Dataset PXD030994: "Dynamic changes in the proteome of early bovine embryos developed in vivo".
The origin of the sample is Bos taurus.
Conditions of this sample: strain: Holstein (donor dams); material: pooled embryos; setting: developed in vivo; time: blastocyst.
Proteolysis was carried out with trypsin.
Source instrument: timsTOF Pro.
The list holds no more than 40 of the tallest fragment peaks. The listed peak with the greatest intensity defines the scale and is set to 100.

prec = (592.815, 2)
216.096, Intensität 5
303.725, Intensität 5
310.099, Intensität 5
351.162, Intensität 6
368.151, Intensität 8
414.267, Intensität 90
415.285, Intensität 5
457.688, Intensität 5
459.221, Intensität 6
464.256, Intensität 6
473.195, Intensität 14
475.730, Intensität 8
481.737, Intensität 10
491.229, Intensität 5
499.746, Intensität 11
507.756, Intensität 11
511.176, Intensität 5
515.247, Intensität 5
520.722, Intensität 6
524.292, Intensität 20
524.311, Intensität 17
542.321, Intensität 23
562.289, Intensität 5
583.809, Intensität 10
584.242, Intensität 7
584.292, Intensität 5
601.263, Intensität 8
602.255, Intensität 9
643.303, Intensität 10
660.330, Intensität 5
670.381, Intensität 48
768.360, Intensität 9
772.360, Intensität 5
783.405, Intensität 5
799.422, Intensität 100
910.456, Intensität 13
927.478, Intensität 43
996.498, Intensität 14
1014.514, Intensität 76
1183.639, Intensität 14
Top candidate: AVSQEQQPGLK
Match confidence: firm, 99%
PTMs: none
Theoretical neutral mass: 1183.6197 Da
Intensity explained: 72%
Cleavages seen: 6 of 10
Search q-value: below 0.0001
Species: Bos taurus
Residues whose order the peaks leave open: A1-V2, P8-K11
Assigned peaks: 414.267 (y4) | 542.321 (y5) | 670.381 (y6) | 799.422 (y7) | 927.478 (y8) | 464.256 (y8^2+) | 1014.514 (y9) | 507.756 (y9^2+) | 515.247 (b5) | 643.303 (b6) | 910.456 (y8-NH3) | 996.498 (y9-H2O) | 583.809 (prec-H2O^2+) | 584.292 (prec-NH3^2+) | 216.096 (internal SQ) | 473.195 (internal SQEQ)